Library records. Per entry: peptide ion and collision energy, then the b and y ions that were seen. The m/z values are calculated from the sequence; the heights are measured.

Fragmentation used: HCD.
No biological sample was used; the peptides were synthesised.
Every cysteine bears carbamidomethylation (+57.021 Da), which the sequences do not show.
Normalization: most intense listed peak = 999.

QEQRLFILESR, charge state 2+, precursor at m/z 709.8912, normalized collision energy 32
175.119 222 y1
258.108 49 b2
262.151 999 y2
386.167 17 b3
391.194 70 y3
401.714 27 b6 2+
458.256 32 b7 2+
504.278 143 y4
514.798 8 b8 2+
517.311 27 y8 2+
542.268 60 b4
579.319 8 b9 2+
581.341 790 y9 2+
617.362 119 y5
645.862 19 y10 2+
655.352 29 b5
764.430 188 y6
802.421 66 b6
877.514 133 y7
915.505 94 b7
1028.589 81 b8
1157.631 344 b9
1244.663 56 b10

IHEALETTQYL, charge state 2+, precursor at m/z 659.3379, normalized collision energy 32
132.102 999 y1
251.150 401 b2
295.165 844 y2
380.193 367 b3
451.230 590 b4
564.314 505 b5
693.357 835 b6
794.404 573 b7
1023.511 544 b9

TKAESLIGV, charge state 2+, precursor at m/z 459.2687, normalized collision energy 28
118.086 260 y1
175.108 999 y2
230.150 68 b2
259.134 2 b5 2+
288.192 119 y3
301.187 22 b3
315.676 12 b6 2+
372.219 11 b7 2+
400.729 7 b8 2+
401.276 4 y4
430.230 78 b4
488.308 10 y5
517.262 53 b5
617.350 1 y6
630.346 520 b6
743.430 334 b7
800.451 118 b8
816.483 7 y8

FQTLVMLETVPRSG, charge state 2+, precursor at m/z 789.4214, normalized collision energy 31
276.134 616 b2
319.172 34 y3
377.182 370 b3
416.225 727 y4
490.266 83 b4
515.294 163 y5
589.334 60 b5
601.334 275 y11 2+
616.341 395 y6
745.384 486 y7
858.468 464 y8
989.508 999 y9
1088.577 570 y10
1201.661 212 y11
1302.709 480 y12

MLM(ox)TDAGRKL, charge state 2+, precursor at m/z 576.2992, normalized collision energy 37
245.132 303 b2
380.719 178 y7 2+
454.237 258 y8 2+
473.319 254 y4
544.357 784 y5
659.383 653 y6
760.431 999 y7
907.467 376 y8

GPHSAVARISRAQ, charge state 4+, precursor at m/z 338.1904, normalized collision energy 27
146.574 10 b3 2+
147.076 25 y1
155.081 11 b2
190.090 2 b4 2+
218.114 10 y2
225.608 10 b5 2+
231.127 2 y4 2+
287.669 4 y5 2+
292.140 33 b3
300.851 6 y8 3+
365.720 30 y6 2+
374.215 8 y3
379.172 16 b4
399.227 211 y11 3+
401.238 999 y7 2+
431.578 124 y12 3+
450.210 62 b5
450.772 454 y8 2+
461.247 29 y4
486.291 94 y9 2+
529.807 250 y10 2+
574.331 45 y5
598.336 103 y11 2+

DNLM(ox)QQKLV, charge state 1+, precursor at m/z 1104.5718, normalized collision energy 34
230.077 649 b2
231.170 48 y2
343.161 999 b3
359.265 280 y3
487.324 183 y4
490.197 731 b4
615.382 104 y5
618.255 281 b5
746.314 243 b6
762.418 91 y6
874.409 40 b7
875.502 45 y7
987.493 321 b8
989.545 71 y8